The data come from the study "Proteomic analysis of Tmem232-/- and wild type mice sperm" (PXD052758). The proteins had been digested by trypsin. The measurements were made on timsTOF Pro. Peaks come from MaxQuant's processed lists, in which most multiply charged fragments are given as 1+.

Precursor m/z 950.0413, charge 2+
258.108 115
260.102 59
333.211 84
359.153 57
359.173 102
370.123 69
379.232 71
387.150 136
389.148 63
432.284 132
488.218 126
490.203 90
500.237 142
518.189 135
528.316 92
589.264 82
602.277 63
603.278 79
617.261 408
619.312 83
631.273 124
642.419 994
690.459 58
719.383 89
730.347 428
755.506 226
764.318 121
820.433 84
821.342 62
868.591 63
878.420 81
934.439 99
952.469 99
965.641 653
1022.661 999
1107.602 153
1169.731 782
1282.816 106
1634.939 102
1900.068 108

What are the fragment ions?
y_3 333.21, y_4 432.28, y_6 642.42, y_7 755.51, y_8 868.59, y_9 965.64, y_10 1022.66, y_11 1169.73, y_12 1282.82, b_3 359.17, b_4 488.22, b_5 617.26, b_6 730.35, b_8 934.44, a_5 589.26, internal QE 258.11, internal QEE 387.15, internal MQE 389.15, internal QEEI 500.24, internal MQEE 518.19

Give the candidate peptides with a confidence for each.
VMQEEIFGPILPIVSVK [99%]

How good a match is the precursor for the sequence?
Taking 950.0366 as the calculated m/z, the error equals +4.9 ppm.

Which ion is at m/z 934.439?
The peak at m/z 934.439 belongs to b_8, i.e. the first 8 residues (VMQEEIFG), charge 1+.